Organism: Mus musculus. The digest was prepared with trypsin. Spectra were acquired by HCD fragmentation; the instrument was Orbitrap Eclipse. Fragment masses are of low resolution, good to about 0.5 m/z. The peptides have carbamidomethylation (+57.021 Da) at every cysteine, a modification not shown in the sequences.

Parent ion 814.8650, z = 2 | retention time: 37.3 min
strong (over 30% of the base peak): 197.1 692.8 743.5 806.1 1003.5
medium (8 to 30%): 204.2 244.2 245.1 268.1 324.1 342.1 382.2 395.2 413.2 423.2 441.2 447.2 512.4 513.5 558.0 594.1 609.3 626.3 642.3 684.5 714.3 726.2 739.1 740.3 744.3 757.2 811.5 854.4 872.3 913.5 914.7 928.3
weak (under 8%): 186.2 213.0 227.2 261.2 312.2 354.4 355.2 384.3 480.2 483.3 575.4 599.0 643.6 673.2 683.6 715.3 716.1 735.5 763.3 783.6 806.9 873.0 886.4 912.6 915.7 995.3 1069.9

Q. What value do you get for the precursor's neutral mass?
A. (m/z − 1.00728) × 2 = 1627.715 Da.

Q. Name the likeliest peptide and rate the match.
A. EDPVANMEPAQGENK
Match probability: 0.99

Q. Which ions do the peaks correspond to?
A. 743.5 (y7); 692.8 (y13²⁺); 806.1 (precursor-H2O²⁺); 1003.5 (y9); 872.3 (y8); 447.2 (y4); 744.3 (y7 iso1); 324.1 (b3-H2O); 757.2 (b7); 423.2 (b4-H2O); 342.1 (b3); 854.4 (y8-H2O); 245.1 (b2); 512.4 (b5); 441.2 (b4); 740.3 (b7-NH3); 413.2 (a4); 244.2 (y2-NH3); 609.3 (b6-NH3); 626.3 (b6); 575.4 (y5); 261.2 (y2); 227.2 (b2-H2O); 886.4 (b8)

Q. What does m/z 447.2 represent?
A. The signal at m/z 447.2 is annotated y4: the last 4 residues (GENK), charge 1+.

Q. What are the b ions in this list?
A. b2, b3, b4, b5, b6, b7 and b8.

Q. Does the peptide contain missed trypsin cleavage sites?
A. No missed cleavages.

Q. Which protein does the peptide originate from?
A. Dynein axonemal assembly factor 10 (Dnaaf10, Q8BGF3), residues 150 to 164; the same sequence is also encoded elsewhere (other genes: 1).